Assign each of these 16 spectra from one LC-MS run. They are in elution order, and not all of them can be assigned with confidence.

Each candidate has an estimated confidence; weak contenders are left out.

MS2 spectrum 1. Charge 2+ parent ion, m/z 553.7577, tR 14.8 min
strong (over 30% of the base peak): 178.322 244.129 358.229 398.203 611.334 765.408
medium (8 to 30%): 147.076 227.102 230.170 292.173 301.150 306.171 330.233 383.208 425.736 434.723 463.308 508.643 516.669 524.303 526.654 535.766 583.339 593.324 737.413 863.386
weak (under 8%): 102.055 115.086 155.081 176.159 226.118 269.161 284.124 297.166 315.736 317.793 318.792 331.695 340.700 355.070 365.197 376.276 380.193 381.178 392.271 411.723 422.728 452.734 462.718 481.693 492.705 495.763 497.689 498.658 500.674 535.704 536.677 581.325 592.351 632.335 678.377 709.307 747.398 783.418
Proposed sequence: (+229.16)-QPS(+79.97)SPGPQ
ID confidence: likely, 75%
Could also be: (+229.16)-QPSS(+79.97)PGPQ, unlikely, 20%
Protein: Alpha-1-syntrophin (Snta1, Q61234)
Protein's organism: Mus musculus
Peak annotations, assuming the first: {"147.076": "y1", "155.081": "int(PG)", "226.118": "y2-H2O", "227.102": "y2-NH3", "230.170": "intact tag", "244.129": "y2", "284.124": "y3-NH3", "301.150": "y3", "330.233": "a1", "358.229": "b1", "380.193": "y4-H2O", "381.178": "y4-NH3", "398.203": "y4", "524.303": "b3-H3PO4", "611.334": "b4-H3PO4", "709.307": "b4", "765.408": "b6-H3PO4", "863.386": "b6"}

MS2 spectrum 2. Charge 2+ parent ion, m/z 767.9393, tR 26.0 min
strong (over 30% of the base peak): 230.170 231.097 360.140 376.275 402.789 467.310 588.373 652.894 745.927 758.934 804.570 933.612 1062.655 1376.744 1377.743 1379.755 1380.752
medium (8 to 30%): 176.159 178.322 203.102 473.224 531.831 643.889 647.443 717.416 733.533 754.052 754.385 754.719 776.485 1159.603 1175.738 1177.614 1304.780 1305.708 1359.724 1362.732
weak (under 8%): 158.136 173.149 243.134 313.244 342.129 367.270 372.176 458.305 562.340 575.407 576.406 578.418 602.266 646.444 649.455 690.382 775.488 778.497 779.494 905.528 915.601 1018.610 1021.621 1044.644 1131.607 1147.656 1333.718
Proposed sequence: TEELEEAK(+229.16)K(+229.16)
ID confidence: confident, 99%
Could also be: none in contention
Calculated mass: 1533.8656 Da
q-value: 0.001
Peak annotations: {"203.102": "a2", "230.170": "intact tag", "231.097": "b2", "243.134": "int(EL)", "342.129": "b3-H2O", "360.140": "b3", "372.176": "int(EEL)", "376.275": "y1", "458.305": "y4-H2O(2+)", "467.310": "y4(2+)", "473.224": "b4", "531.831": "y5(2+)", "588.373": "y6(2+)", "602.266": "b5", "643.889": "y7-H2O(2+)", "652.894": "y7(2+)", "717.416": "y8(2+)", "733.533": "y2", "758.934": "precursor-H2O(2+)", "804.570": "y3", "915.601": "y4-H2O", "933.612": "y4", "1044.644": "y5-H2O", "1062.655": "y5", "1131.607": "a8", "1159.603": "b8", "1175.738": "y6", "1304.780": "y7"}

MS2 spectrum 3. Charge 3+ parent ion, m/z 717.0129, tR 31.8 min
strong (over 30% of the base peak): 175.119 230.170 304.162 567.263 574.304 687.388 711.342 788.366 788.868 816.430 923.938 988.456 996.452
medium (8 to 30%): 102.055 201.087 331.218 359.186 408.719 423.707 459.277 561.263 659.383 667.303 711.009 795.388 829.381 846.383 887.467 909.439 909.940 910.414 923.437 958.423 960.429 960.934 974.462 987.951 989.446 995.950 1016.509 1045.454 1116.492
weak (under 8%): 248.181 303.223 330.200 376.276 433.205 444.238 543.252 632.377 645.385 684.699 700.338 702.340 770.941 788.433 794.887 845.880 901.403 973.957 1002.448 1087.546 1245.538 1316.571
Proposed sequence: (+229.16)-TQDIEAEASEERQQ(+0.98)ER
ID confidence: probable, 95%
Could also be: none in contention
Calculated mass: 2148.0134 Da
Protein: Isoform 2 of Sarcalumenin (Srl, Q7TQ48-1)
Protein's organism: Mus musculus
Peak annotations: {"102.055": "imm. E", "175.119": "y1", "201.087": "int(EA)", "230.170": "intact tag", "303.223": "a1", "304.162": "y2", "331.218": "b1", "359.186": "y5(2+)", "423.707": "y6(2+)", "433.205": "y3", "459.277": "b2", "543.252": "y4-H2O", "561.263": "y4", "567.263": "y9(2+)", "574.304": "b3", "667.303": "y11(2+)", "687.388": "b4", "700.338": "y5-NH3", "711.009": "precursor-H2O(3+)", "711.342": "precursor-NH3(3+)", "788.366": "y13(2+)", "788.433": "a5", "788.868": "y13(2+) M+1", "794.887": "b12(2+)", "795.388": "b12(2+) M+1", "816.430": "b5", "829.381": "y6-NH3", "845.880": "y14(2+)", "846.383": "y14(2+) M+1", "887.467": "b6", "901.403": "y15-NH3(2+)", "923.437": "b14(2+)", "958.423": "y7-NH3", "987.951": "b15(2+)", "988.456": "b15(2+) M+1", "1016.509": "b7", "1045.454": "y8-NH3", "1087.546": "b8", "1116.492": "y9-NH3", "1245.538": "y10-NH3", "1316.571": "y11-NH3"}

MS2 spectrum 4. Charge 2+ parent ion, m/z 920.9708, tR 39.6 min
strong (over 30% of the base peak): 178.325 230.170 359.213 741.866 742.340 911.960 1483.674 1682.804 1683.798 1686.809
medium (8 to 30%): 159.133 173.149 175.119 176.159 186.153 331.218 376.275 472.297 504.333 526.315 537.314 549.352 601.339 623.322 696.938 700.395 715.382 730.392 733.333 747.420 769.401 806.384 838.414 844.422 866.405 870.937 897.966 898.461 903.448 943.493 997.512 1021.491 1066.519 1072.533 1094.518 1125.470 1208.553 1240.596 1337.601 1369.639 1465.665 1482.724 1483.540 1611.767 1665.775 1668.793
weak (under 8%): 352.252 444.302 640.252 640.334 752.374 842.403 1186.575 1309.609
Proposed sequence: (+229.16)-ELENEVENEQK(+229.16) and a sodium ion in place of a proton (+21.982 Da), position not fixed by the fragments
ID confidence: probable, 90%
Could also be: none in contention
Peak annotations: {"230.170": "intact tag", "331.218": "a1", "359.213": "b1", "376.275": "y1", "444.302": "a2", "472.297": "b2", "504.333": "y2", "601.339": "b3", "715.382": "b4", "741.866": "y10(2+)", "752.374": "y4-NH3", "769.401": "y4", "844.422": "b5", "911.960": "precursor-H2O(2+)", "943.493": "b6", "997.512": "y6", "1072.533": "b7", "1186.575": "b8", "1240.596": "y8", "1309.609": "a9", "1337.601": "b9", "1369.639": "y9", "1465.665": "b10", "1482.724": "y10"}

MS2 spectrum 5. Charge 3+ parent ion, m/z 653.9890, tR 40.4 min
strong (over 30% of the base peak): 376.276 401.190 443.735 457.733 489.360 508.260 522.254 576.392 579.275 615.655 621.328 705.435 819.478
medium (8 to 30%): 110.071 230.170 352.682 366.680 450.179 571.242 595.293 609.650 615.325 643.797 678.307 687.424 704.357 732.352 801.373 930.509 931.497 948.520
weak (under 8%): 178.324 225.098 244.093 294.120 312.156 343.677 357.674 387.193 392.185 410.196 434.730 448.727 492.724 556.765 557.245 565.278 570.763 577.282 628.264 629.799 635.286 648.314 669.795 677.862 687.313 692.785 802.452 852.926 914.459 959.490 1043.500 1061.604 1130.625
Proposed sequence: (+229.16)-Y(+79.97)N(+0.98)SHSLENESIK(+229.16)
ID confidence: likely, 65%
Could also be: (+229.16)-YNSHS(+79.97)LENESIK(+229.16) at M+1, unlikely, 20%; none of these, unlikely, 15%
Peak annotations, assuming the first: {"110.071": "imm. H", "230.170": "intact tag", "376.276": "y1", "450.179": "b5(2+)", "489.360": "y2", "571.242": "b7(2+)", "576.392": "y3", "621.328": "precursor-H3PO4(3+)", "628.264": "b8(2+)", "648.314": "precursor-NH3(3+)", "677.862": "y10-H2O(2+)", "687.424": "y4-H2O", "692.785": "b9(2+)", "705.435": "y4", "802.452": "y5-NH3", "819.478": "y5", "930.509": "y6-H2O", "931.497": "y6-NH3", "948.520": "y6", "1061.604": "y7", "1130.625": "y8-H2O"}

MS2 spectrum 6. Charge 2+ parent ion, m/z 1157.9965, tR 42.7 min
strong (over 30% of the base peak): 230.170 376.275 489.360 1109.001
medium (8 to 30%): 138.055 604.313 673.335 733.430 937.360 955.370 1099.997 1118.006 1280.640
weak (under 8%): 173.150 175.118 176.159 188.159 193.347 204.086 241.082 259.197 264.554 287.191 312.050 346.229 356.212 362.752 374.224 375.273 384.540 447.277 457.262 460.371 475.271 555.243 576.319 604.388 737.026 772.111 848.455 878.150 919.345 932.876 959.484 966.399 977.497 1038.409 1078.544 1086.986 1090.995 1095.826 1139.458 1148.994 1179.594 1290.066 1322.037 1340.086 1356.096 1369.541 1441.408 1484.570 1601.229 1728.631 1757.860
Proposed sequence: (+229.16)-GSTES(+79.97)C(+45.99)N(+0.98)TTTEDEDLK(+229.16)
ID confidence: probable, 90%
Could also be: none in contention
Calculated mass: 2313.9635 Da
Protein: Calcium/calmodulin-dependent protein kinase type II subunit gamma (Camk2g, Q923T9)
Protein's organism: Mus musculus
Peak annotations: {"230.170": "intact tag", "259.197": "a1", "287.191": "b1", "346.229": "a2", "356.212": "b2-H2O", "374.224": "b2", "376.275": "y1", "447.277": "a3", "457.262": "b3-H2O", "475.271": "b3", "489.360": "y2", "576.319": "a4", "604.313": "b4", "604.388": "y3", "673.335": "b5-H3PO4", "733.430": "y4", "848.455": "y5", "937.360": "b7-H3PO4", "959.484": "y6-H2O", "977.497": "y6", "1038.409": "b8-H3PO4", "1078.544": "y7", "1109.001": "precursor-H3PO4(2+)", "1139.458": "b9-H3PO4", "1179.594": "y8", "1280.640": "y9", "1369.541": "b11-H3PO4", "1484.570": "b12-H3PO4", "1728.631": "b14-H3PO4"}

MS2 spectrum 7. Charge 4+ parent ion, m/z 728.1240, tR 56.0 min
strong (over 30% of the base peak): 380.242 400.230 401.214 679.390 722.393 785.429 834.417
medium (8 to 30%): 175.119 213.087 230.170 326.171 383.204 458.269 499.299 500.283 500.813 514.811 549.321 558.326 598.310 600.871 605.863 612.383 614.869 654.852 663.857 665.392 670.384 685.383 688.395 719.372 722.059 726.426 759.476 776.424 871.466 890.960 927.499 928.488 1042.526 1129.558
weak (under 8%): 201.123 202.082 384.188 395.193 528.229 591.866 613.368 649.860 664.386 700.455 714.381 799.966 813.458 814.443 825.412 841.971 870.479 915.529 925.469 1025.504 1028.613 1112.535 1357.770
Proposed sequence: (+229.16)-GK(+229.16)DSS(+79.97)ISLEPDLSN(+0.98)GGSNIVPQR
ID confidence: probable, 85%
Could also be: none of these, unlikely, 15%
Calculated mass: 2908.4585 Da
Protein: Cardiomyopathy-associated protein 5 (Cmya5, Q70KF4)
Protein's organism: Mus musculus
Peak annotations: {"175.119": "y1", "201.123": "int(IS)", "202.082": "int(SN)", "213.087": "int(PD)", "230.170": "intact tag", "326.171": "int(PDL)", "380.242": "b3(2+)", "383.204": "y3-NH3", "400.230": "y3", "458.269": "b5-H3PO4(2+)", "499.299": "y4", "514.811": "b6-H3PO4(2+)", "528.229": "int(PDLSN(+0.98))", "558.326": "b7-H3PO4(2+)", "598.310": "b7-H2O(2+)", "612.383": "y5", "614.869": "b8-H3PO4(2+)", "654.852": "b8-H2O(2+)", "663.857": "b8(2+)", "679.390": "b9-H3PO4(2+)", "719.372": "b9-H2O(2+)", "726.426": "y6", "759.476": "b3", "785.429": "b11-H3PO4(2+)", "813.458": "y7", "825.412": "b11-H2O(2+)", "834.417": "b11(2+)", "841.971": "b12-H3PO4(2+)", "870.479": "y8", "890.960": "b12(2+)", "915.529": "b5-H3PO4", "925.469": "b13-H2O(2+)", "927.499": "y9", "1025.504": "y10-NH3", "1028.613": "b6-H3PO4", "1042.526": "y10", "1112.535": "y11-NH3", "1129.558": "y11", "1357.770": "b9-H3PO4"}

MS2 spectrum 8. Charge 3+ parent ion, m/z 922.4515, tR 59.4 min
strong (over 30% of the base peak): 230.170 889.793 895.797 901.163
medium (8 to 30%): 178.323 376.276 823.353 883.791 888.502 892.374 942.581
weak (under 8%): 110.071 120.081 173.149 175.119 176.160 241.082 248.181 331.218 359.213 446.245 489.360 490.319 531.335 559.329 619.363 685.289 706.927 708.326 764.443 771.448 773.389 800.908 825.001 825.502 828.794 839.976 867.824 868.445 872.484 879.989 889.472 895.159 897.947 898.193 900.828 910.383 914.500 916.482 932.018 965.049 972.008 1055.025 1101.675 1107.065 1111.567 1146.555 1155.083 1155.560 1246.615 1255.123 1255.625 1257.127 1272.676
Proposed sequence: (+229.16)-ESLC(+45.99)DS(+79.97)PHQ(+0.98)NLSRPLLENK(+229.16)
ID confidence: possible, 55%
Could also be: (+229.16)-ESLC(+45.99)DS(+79.97)PHQN(+0.98)LSRPLLENK(+229.16), unlikely, 35%
Protein: U2 snRNP-associated SURP motif-containing protein (U2surp, Q6NV83)
Protein's organism: Mus musculus
Peak annotations, assuming the first: {"110.071": "imm. H", "230.170": "intact tag", "331.218": "a1", "359.213": "b1", "376.276": "y1", "446.245": "b2", "490.319": "y2", "531.335": "a3", "559.329": "b3", "619.363": "y3", "685.289": "b10-H3PO4(2+)", "706.927": "y10(2+)", "708.326": "b4", "771.448": "y11(2+)", "823.353": "b5", "839.976": "y12(2+)", "879.989": "y13-NH3(2+)", "888.502": "y13(2+)", "889.793": "precursor-H3PO4(3+)", "892.374": "b6-H3PO4", "942.581": "y6", "972.008": "y14(2+)", "1055.025": "y16-H3PO4(2+)", "1111.567": "y17-H3PO4(2+)", "1146.555": "b18-H3PO4(2+)", "1155.083": "y18-H3PO4(2+)"}

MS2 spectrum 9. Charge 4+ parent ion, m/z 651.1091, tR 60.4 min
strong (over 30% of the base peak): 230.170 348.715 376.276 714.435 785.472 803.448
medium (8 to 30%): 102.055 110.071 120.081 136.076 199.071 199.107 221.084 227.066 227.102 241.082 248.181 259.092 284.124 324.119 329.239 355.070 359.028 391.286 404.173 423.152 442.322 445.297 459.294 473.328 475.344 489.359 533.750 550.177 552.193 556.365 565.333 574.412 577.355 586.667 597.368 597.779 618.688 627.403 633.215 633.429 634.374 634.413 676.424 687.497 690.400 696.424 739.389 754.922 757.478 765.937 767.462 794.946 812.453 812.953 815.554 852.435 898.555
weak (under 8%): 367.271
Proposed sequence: (+229.16)-VLNASAIPEGQ(+0.98)YIDS(+79.97)K(+229.16)K(+229.16)
ID confidence: probable, 90%
Could also be: none in contention
Calculated mass: 2600.4071 Da
Protein: Myosin-2 (Myh2, G3UW82)
Protein's organism: Mus musculus
Peak annotations: {"102.055": "imm. E", "136.076": "imm. Y", "199.107": "int(PE-CO)", "227.102": "int(PE)", "230.170": "intact tag", "284.124": "int(PEG)", "329.239": "b1", "367.271": "y2(2+)", "376.276": "y1", "442.322": "b2", "459.294": "y4-H3PO4(2+)", "556.365": "b3", "597.368": "y6-H3PO4(2+)", "627.403": "b4", "690.400": "y8-H3PO4(2+)", "696.424": "b5-H2O", "714.435": "b5", "739.389": "y8(2+)", "754.922": "y9-H3PO4(2+)", "757.478": "a6", "767.462": "b6-H2O", "785.472": "b6", "803.448": "y10-H3PO4(2+)", "852.435": "y10(2+)", "898.555": "b7"}

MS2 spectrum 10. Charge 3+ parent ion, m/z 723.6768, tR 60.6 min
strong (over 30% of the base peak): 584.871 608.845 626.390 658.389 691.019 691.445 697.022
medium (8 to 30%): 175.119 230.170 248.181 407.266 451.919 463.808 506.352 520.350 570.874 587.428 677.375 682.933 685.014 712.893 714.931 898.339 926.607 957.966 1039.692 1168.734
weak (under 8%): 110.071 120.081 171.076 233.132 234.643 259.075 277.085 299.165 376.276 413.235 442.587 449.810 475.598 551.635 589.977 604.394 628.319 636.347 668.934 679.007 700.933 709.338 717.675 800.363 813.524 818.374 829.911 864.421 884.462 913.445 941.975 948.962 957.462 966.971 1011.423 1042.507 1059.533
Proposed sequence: (+229.16)-NS(+79.97)EEEIVSFVEEHRR
ID confidence: probable, 95%
Could also be: none in contention
Calculated mass: 2168.0102 Da
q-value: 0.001
Protein: Calsequestrin-1 (Casq1, O09165)
Protein's organism: Mus musculus
Peak annotations: {"110.071": "imm. H", "120.081": "imm. F", "175.119": "y1", "230.170": "intact tag", "234.643": "y3(2+)", "299.165": "y4(2+)", "413.235": "b2-H3PO4", "636.347": "y10(2+)", "691.019": "precursor-H3PO4(3+)", "709.338": "y5-NH3", "717.675": "precursor-H2O(3+)", "800.363": "b5-H3PO4", "829.911": "y13(2+)", "864.421": "y14-H3PO4(2+)", "898.339": "b5", "913.445": "b6-H3PO4", "948.962": "b14-H3PO4(2+)", "1011.423": "b6", "1042.507": "y8-NH3", "1059.533": "y8"}

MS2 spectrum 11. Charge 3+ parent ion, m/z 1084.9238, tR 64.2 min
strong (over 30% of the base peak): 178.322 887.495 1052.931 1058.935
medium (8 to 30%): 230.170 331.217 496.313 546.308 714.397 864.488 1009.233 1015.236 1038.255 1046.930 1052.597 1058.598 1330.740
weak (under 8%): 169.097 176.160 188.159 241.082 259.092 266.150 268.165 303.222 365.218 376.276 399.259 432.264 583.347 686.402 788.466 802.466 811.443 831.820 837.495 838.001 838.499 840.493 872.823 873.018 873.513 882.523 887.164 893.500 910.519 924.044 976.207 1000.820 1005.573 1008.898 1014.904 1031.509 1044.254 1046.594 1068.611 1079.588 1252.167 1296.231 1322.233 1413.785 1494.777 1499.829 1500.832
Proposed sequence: (+229.16)-TTGGPAPVVRPAIAGVATTTSLRADS(+79.97)PPAVI
ID confidence: possible, 55%
Could also be: (+229.16)-TTGGPAPVVRPAIAGVATTTS(+79.97)LRADSPPAVI, unlikely, 10%; (+229.16)-TTGGPAPVVRPAIAGVATTT(+79.97)SLRADSPPAVI, unlikely, 10%; (+229.16)-TTGGPAPVVRPAIAGVATT(+79.97)TSLRADSPPAVI, unlikely, 5%; none of these, unlikely, 20%
Protein: Nascent polypeptide-associated complex subunit alpha, muscle-specific form (Naca, P70670)
Protein's organism: Mus musculus
Peak annotations, assuming the first: {"230.170": "intact tag", "303.222": "a1", "331.217": "b1", "399.259": "y4", "432.264": "b2", "496.313": "y5", "546.308": "b4", "583.347": "b10(2+)", "686.402": "a6", "714.397": "b6", "811.443": "b7", "837.495": "b16(2+)", "838.001": "b16(2+) M+1", "838.499": "b16(2+) M+2", "873.018": "b17(2+)", "873.513": "b17(2+) M+1", "882.523": "a8", "910.519": "b8"}

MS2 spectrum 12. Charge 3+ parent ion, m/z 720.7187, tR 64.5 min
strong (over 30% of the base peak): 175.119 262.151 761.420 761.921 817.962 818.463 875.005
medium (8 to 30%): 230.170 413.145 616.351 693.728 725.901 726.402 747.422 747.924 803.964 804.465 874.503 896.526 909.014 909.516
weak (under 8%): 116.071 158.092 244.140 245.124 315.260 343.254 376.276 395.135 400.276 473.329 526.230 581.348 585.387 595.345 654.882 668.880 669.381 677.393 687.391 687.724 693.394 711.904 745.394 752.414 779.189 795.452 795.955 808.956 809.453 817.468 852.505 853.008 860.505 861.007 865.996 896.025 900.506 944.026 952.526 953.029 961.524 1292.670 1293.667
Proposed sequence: (+229.16)-LGTDESK(+229.16)FNAILC(+45.99)SR at M+2
ID confidence: confident, 99%
Could also be: none in contention
Calculated mass: 2157.1328 Da
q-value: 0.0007
Protein: Annexin A11 (Anxa11, P97384)
Protein's organism: Mus musculus
Peak annotations: {"158.092": "y1-NH3", "175.119": "y1", "230.170": "intact tag", "244.140": "y2-H2O", "245.124": "y2-NH3", "262.151": "y2", "315.260": "a1", "343.254": "b1", "400.276": "b2", "473.329": "a3", "595.345": "b7(2+)", "616.351": "b4", "668.880": "b8(2+)", "669.381": "b8(2+) M+1", "725.901": "b9(2+)", "726.402": "b9(2+) M+1", "745.394": "b5", "752.414": "b10-H2O(2+)", "761.420": "b10(2+)", "761.921": "b10(2+) M+1", "808.956": "b11-H2O(2+)", "809.453": "b11-NH3(2+)", "817.962": "b11(2+)", "818.463": "b11(2+) M+1", "865.996": "b12-NH3(2+)", "874.503": "b12(2+)", "875.005": "b12(2+) M+1"}

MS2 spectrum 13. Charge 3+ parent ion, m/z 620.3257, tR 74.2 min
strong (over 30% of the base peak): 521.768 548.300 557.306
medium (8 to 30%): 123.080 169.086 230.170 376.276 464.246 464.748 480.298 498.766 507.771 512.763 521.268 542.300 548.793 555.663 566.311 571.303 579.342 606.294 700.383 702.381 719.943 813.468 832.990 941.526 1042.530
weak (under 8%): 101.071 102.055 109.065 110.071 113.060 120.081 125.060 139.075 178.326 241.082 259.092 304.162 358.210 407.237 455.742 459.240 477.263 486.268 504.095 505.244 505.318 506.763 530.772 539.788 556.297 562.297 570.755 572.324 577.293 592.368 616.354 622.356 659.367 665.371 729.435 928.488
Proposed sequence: (+229.16)-ADRENRDHEEK(+229.16) at M+2
ID confidence: probable, 85%
Could also be: (+229.16)-ADREN(+0.98)RDHEEK(+229.16) at M+1, unlikely, 5%
Calculated mass: 1855.9542 Da
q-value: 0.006
Protein: X-linked retinitis pigmentosa GTPase regulator-interacting protein 1 (Rpgrip1, Q9EPQ2)
Protein's organism: Mus musculus
Peak annotations, assuming the first: {"102.055": "imm. E", "110.071": "imm. H", "230.170": "intact tag", "376.276": "y1", "477.263": "b6-H2O(2+)", "486.268": "b6(2+)", "505.318": "y2", "512.763": "y6-H2O(2+)", "521.768": "y6(2+)", "572.324": "b3", "616.354": "y3-H2O", "1042.530": "y6"}

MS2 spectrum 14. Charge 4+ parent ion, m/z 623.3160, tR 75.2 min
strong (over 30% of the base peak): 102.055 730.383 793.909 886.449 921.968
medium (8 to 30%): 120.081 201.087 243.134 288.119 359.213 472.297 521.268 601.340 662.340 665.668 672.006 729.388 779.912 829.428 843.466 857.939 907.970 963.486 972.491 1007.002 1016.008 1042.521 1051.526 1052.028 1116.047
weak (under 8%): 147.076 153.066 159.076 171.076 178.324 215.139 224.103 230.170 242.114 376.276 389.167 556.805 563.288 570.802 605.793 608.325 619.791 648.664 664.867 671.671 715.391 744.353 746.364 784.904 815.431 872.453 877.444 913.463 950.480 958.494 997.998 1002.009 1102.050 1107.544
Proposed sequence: (+229.16)-ELEEISERLEEAGGATSAQIE
ID confidence: confident, 99%
Could also be: none in contention
Calculated mass: 2489.2336 Da
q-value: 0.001
Peak annotations: {"102.055": "imm. E", "159.076": "int(SA)", "201.087": "int(EA)", "230.170": "intact tag", "243.134": "y2-H2O", "359.213": "b1", "472.297": "b2", "601.340": "b3", "608.325": "b8(2+)", "664.867": "b9(2+)", "729.388": "b10(2+)", "730.383": "b4", "784.904": "b11-H2O(2+)", "793.909": "b11(2+)", "829.428": "b12(2+)", "843.466": "b5", "857.939": "b13(2+)", "877.444": "b14-H2O(2+)", "886.449": "b14(2+)", "913.463": "b15-NH3(2+)", "921.968": "b15(2+)", "963.486": "b16-H2O(2+)", "972.491": "b16(2+)", "1007.002": "b17-H2O(2+)", "1016.008": "b17(2+)", "1042.521": "b18-H2O(2+)", "1051.526": "b18(2+)", "1052.028": "b18(2+) M+1"}

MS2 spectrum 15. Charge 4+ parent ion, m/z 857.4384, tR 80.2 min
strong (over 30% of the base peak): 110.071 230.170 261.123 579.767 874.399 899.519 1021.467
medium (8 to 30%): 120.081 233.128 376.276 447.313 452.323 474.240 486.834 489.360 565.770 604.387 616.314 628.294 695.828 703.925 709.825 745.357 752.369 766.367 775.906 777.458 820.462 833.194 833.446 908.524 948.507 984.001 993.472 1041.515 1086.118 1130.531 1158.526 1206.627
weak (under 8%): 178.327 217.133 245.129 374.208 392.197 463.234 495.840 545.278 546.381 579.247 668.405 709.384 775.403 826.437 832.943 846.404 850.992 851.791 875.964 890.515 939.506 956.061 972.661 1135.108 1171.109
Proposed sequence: (+229.16)-EDAAEEFHPYIPFFATFDS(+79.97)K(+229.16)VAK(+229.16)
ID confidence: probable, 95%
Could also be: (+229.16)-EDAAEEFHPYIPFFAT(+79.97)FDSK(+229.16)VAK(+229.16), unlikely, 5%
Calculated mass: 3425.7193 Da
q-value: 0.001
Protein: Calsequestrin-1 (Casq1, O09165)
Protein's organism: Mus musculus
Peak annotations, assuming the first: {"110.071": "imm. H", "120.081": "imm. F", "217.133": "int(PF-CO)", "230.170": "intact tag", "233.128": "int(PY-CO)", "245.129": "int(PF)", "261.123": "int(PY)", "374.208": "int(PYI)", "376.276": "y1", "392.197": "int(PFF)", "447.313": "y2", "452.323": "y4(2+)", "463.234": "int(PFFA)", "474.240": "b2", "486.834": "y5-H3PO4(2+)", "545.278": "b3", "546.381": "y3", "579.767": "b8(2+)", "616.314": "b4", "628.294": "b9(2+)", "668.405": "y8-H3PO4(2+)", "703.925": "y9-H3PO4(2+)", "709.825": "b10(2+)", "745.357": "b5", "766.367": "b11(2+)", "777.458": "y10-H3PO4(2+)", "832.943": "precursor-H3PO4(4+)", "833.194": "precursor-H3PO4(4+) M+1", "833.446": "precursor-H3PO4(4+) M+2", "846.404": "a6", "850.992": "y11-H3PO4(2+)", "851.791": "y17(3+)", "874.399": "b6", "899.519": "y12-H3PO4(2+)", "939.506": "y12-H2O(2+)", "948.507": "y12(2+)", "956.061": "y13-H3PO4(2+)", "972.661": "y5-H3PO4", "993.472": "a7", "1021.467": "b7", "1086.118": "y15-H3PO4(2+)", "1130.531": "a8", "1135.108": "y15(2+)", "1158.526": "b8"}

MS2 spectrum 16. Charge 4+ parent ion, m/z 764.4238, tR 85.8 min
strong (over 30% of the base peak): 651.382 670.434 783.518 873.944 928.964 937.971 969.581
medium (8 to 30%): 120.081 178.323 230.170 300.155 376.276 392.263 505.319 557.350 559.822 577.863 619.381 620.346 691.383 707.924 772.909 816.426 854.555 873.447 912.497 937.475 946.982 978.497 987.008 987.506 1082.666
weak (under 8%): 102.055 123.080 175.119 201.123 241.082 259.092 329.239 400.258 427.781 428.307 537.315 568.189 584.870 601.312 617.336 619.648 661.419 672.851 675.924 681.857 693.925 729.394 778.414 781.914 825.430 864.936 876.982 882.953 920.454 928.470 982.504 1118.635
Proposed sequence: unknown

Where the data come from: Species of origin: Mus musculus. Sample conditions: strain: C57BL/6J; material: quadriceps muscle; extract: TiO2 phosphopeptide enrichment (acetyl-lysine flow-through); sex: male; mixed groups: young, aged, aged + Corylin, pooled reference. The protease used was trypsin. MS instrument: Orbitrap Fusion Lumos.